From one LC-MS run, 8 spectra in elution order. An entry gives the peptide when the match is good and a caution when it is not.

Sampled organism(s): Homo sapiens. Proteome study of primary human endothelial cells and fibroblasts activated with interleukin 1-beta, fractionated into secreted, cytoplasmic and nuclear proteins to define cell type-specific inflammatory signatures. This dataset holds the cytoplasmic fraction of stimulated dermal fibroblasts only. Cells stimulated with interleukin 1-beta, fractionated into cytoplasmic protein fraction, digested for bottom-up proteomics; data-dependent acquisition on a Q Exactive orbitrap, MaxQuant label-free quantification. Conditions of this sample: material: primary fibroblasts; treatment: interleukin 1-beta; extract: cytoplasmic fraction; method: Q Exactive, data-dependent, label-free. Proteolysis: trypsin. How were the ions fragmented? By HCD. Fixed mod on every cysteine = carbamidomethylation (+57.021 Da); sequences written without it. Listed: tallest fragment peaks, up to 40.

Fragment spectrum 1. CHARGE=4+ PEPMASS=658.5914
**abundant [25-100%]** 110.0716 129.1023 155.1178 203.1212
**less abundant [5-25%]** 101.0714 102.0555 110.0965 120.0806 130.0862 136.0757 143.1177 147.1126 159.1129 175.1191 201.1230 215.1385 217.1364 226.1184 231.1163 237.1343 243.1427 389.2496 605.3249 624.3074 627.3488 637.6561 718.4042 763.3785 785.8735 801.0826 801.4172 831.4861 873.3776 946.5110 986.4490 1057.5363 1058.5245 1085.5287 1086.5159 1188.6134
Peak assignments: y1 = 147.1126; y3 = 389.2496; y5 = 605.3249; y6 = 718.4042; y7 = 831.4861; y8 = 946.5110; y10 = 1188.6134; y19(3+) = 763.3785; y20(3+) = 801.0826; b2 = 231.1163; b18(2+) = 1057.5363; y1-H2O = 129.1023; y1-NH3 = 130.0862; a2 = 203.1212; Q immonium = 101.0714; E immonium = 102.0555; y20(3+) iso1 = 801.4172
What it could be:
  VMLESEREQNVKNQDLISENKK [90%]
Mods: none
Formula: C109H187N33O40S
Source protein: Transport and Golgi organization protein 1 homolog (MIA3, Q5JRA6)
Location: 1288-1309
Order taken from the database: V1-M2, E4-K12, N13-Q14, N20-K21

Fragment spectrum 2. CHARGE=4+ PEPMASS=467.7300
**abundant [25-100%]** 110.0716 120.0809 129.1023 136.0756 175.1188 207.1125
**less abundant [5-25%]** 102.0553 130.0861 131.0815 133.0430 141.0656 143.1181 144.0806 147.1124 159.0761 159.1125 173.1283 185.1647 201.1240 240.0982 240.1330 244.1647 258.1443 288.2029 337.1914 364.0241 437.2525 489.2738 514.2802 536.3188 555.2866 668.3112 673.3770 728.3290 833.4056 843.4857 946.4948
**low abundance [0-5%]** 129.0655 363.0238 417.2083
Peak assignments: y1 = 175.1188; y3 = 437.2525; y4 = 536.3188; y5 = 673.3770; y5(2+) = 337.1914; y6 = 833.4056; y6(2+) = 417.2083; y7 = 946.4948; y8(2+) = 555.2866; b2 = 159.0761; b3 = 258.1443; y10-H2O(2+) = 668.3112; b2-H2O = 141.0656; b3-H2O = 240.1330; a2 = 131.0815; E immonium = 102.0553; H immonium = 110.0716; C(cam) immonium = 133.0430; Y immonium = 136.0756
What it could be:
  ASVKEQ[+0.9840]DYLCHVYVR [95%]
Mods: deamidation on Q6
Formula: C82H126N22O26S
Source protein: Synaptobrevin homolog YKT6 (YKT6, O15498)
Location: 57-71
Order taken from the database: A1-S2, K4-D7, Y13-V14

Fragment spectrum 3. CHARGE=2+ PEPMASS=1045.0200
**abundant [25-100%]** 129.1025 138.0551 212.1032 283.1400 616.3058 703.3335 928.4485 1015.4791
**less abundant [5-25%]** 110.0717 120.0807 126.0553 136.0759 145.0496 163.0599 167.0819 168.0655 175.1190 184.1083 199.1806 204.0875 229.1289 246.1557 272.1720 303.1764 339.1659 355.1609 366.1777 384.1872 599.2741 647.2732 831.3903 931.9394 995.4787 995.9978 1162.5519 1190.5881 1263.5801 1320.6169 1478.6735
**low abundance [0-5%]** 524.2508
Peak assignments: y1 = 175.1190; y2 = 246.1557; y6 = 616.3058; y7 = 703.3335; y9 = 831.3903; y10 = 928.4485; y11 = 1015.4791; y12 = 1162.5519; y13 = 1263.5801; y14 = 1320.6169; y16 = 1478.6735; y2-NH3 = 229.1289; y6-NH3 = 599.2741; a2 = 199.1806; internal-PN-CO = 184.1083; internal-PN = 212.1032; internal-PNA = 283.1400; internal-PNAT = 384.1872; F immonium = 120.0807
What it could be:
  LIPNATGTGTFSPGASPGSEAR with an M+1 precursor [55%]
  LIPN[+0.9840]ATGTGTFSPGASPGSEAR [35%]
Source protein: Serine/threonine-protein kinase N1 (PKN1, Q16512)
Location: 522-543

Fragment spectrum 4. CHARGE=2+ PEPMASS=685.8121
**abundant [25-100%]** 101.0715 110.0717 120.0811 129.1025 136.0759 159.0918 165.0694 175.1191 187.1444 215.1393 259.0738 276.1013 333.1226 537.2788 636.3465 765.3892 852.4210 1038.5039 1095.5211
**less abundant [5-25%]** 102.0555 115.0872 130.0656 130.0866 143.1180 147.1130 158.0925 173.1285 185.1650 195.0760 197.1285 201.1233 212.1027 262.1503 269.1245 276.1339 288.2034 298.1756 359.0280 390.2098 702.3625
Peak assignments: y1 = 175.1191; y2 = 262.1503; y3 = 390.2098; y4 = 537.2788; y5 = 636.3465; y6 = 765.3892; y7 = 852.4210; y8 = 1038.5039; y9 = 1095.5211; b2 = 276.1013; b3 = 333.1226; y1-NH3 = 158.0925; b2-CH4SO = 212.1027; b2-NH3 = 259.0738; b3-CH4SO = 269.1245; internal-FQ = 276.1339; Q immonium = 101.0715; E immonium = 102.0555; F immonium = 120.0811; W immonium = 159.0918
What it could be:
  M[+15.9949]QGWSEVFQSR [99%]
Mods: oxidation on M1
Formula: C59H87N17O19S
Source protein: Cytochrome P450 7B1 (CYP7B1, O75881)
Location: 257-267
Order taken from the database: M1-Q2

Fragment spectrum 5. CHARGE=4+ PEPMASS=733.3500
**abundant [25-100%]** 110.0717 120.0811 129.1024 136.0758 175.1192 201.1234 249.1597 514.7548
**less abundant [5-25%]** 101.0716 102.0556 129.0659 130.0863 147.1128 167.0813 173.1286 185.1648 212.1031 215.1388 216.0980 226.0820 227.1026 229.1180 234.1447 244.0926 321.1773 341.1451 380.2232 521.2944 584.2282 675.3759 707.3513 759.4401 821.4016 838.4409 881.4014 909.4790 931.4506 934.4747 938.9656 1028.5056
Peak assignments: y1 = 147.1128; y2 = 234.1447; y3 = 321.1773; y5 = 521.2944; y7 = 707.3513; y8 = 821.4016; y9 = 934.4747; y16(2+) = 938.9656; b2 = 229.1180; y1-H2O = 129.1024; y1-NH3 = 130.0863; a2 = 201.1234; internal-PNE = 341.1451; Q immonium = 101.0716; E immonium = 102.0556; H immonium = 110.0717; F immonium = 120.0811
What it could be:
  DIPNEN[+0.9840]ELQFQIKECHLNADTVSSK [40%]
  DIPN[+0.9840]ENELQFQIKECHLNADTVSSK [30%]
  DIPNENELQ[+0.9840]FQIKECHLNADTVSSK [15%]
Source protein: AP-2 complex subunit beta (AP2B1, P63010)
Location: 843-867

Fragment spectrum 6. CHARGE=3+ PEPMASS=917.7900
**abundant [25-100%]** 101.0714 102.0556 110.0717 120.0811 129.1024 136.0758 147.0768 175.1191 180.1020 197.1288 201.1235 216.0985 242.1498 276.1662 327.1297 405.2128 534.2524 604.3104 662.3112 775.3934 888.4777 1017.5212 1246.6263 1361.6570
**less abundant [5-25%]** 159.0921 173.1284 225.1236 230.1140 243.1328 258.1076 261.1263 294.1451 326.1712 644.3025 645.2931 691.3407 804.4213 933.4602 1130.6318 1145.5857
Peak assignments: y1 = 175.1191; y2 = 276.1662; y3 = 405.2128; y4 = 534.2524; y5 = 662.3112; y6 = 775.3934; y7 = 888.4777; y8 = 1017.5212; y9 = 1145.5857; y10 = 1246.6263; y11 = 1361.6570; b6 = 604.3104; b7 = 691.3407; b8 = 804.4213; b9 = 933.4602; y5-H2O = 644.3025; b6-NH3(2+) = 294.1451; internal-SL-CO = 173.1284; internal-SL = 201.1235; internal-SQ = 216.0985; internal-LE-H2O = 225.1236; internal-TQ = 230.1140; internal-QL = 242.1498; internal-LE = 243.1328; internal-QE = 258.1076; Q immonium = 101.0714; E immonium = 102.0556; F immonium = 120.0811
What it could be:
  FAKDAASLESQLQDTQELLQEETR with an M+1 precursor [90%]
Mods: none
Formula: C116H188N32O45
Source protein: Myosin-10 (MYH10, P35580)
Location: 1306-1329
Order taken from the database: F1-A6, S10-Q13

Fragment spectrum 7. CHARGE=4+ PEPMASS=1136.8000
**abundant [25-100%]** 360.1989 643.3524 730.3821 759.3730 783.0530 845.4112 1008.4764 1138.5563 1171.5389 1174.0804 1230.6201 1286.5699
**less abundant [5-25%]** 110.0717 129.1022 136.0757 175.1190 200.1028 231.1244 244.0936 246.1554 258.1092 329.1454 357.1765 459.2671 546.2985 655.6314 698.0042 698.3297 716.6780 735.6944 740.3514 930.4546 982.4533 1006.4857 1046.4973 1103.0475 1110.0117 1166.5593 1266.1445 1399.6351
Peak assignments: y1 = 175.1190; y2 = 246.1554; y3 = 360.1989; y4 = 459.2671; y5 = 546.2985; y6 = 643.3524; y7 = 730.3821; y8 = 845.4112; y9 = 1008.4764; y10 = 1171.5389; y11 = 1286.5699; y12 = 1399.6351; b18(2+) = 1046.4973; b18(3+) = 698.0042; b19(2+) = 1103.0475; b19(3+) = 735.6944; b20(2+) = 1138.5563; b20(3+) = 759.3730; b21(2+) = 1174.0804; b21(3+) = 783.0530; b22(2+) = 1230.6201; b23(2+) = 1266.1445; internal-AQ = 200.1028; internal-QD = 244.0936; internal-EQ = 258.1092; internal-AQE = 329.1454; internal-VEQ = 357.1765; H immonium = 110.0717; Y immonium = 136.0757
What it could be:
  KHEAFESDLAAHQDRVEQIAAIAQELNELDYYDSPSVNAR with an M+1 precursor [85%]
Mods: none
Formula: C196H300N56O69
Source protein: Alpha-actinin-1 (ACTN1, P12814)
Location: 436-475
Order taken from the database: K1-Q18, Q24-E28

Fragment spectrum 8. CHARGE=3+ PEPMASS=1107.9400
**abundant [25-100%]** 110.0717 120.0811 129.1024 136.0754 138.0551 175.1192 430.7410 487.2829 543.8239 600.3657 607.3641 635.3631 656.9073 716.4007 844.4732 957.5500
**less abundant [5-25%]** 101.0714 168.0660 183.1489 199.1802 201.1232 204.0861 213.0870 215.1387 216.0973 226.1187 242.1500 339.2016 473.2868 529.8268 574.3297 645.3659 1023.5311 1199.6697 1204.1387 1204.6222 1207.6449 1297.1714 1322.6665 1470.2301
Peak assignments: y1 = 175.1192; y5 = 574.3297; y6 = 645.3659; y7 = 716.4007; y8 = 844.4732; y9 = 957.5500; y11 = 1207.6449; y12 = 1322.6665; b5 = 635.3631; b7(2+) = 430.7410; b8(2+) = 487.2829; b9(2+) = 543.8239; b10(2+) = 600.3657; b11(2+) = 656.9073; a5 = 607.3641; internal-LT = 215.1387; internal-QS = 216.0973; internal-PQ = 226.1187; internal-QL = 242.1500; internal-PQL = 339.2016; Q immonium = 101.0714; H immonium = 110.0717; Y immonium = 136.0754
What it could be:
  IREHVPQLLLLLTAGQSEDSYLQAANALTR with an M+1 precursor [90%]
Mods: none
Formula: C146H242N42O46
Source protein: Collagen alpha-3(VI) chain (COL6A3, P12111)
Location: 739-768
Order taken from the database: I1-V5, P6-Q7, L12-E18, S20-Y21, N26-T29